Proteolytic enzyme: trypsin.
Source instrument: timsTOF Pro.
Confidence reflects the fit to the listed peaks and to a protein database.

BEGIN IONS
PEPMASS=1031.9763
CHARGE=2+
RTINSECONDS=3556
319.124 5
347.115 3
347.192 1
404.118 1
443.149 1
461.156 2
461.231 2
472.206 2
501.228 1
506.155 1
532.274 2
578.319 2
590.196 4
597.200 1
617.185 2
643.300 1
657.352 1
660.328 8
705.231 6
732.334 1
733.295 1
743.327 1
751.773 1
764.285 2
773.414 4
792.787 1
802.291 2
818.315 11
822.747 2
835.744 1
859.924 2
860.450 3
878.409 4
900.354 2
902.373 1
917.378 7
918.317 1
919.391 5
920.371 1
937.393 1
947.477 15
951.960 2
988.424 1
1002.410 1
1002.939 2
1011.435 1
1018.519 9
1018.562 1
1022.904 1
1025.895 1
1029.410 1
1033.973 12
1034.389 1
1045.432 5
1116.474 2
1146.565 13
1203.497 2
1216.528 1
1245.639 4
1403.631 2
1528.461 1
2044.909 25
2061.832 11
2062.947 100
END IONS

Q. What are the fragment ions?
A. 319.124 a2; 347.115 b2; 347.192 y3; 443.149 b3-H2O; 461.156 b3; 461.231 y4; 532.274 y5; 590.196 b4; 643.300 y6-NH3; 660.328 y6; 705.231 b5; 773.414 y7; 818.315 b6; 860.450 y8; 900.354 b7-NH3; 917.378 b7; 947.477 y9; 951.960 y17++; 1018.519 y10; 1045.432 b8; 1116.474 b9; 1146.565 y11; 1203.497 b10; 1245.639 y12; 1403.631 b12; 2062.947 precursor

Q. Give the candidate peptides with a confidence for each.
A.
* C[Carbamidomethyl]WNEDLVQASSIQANEAK | 0.99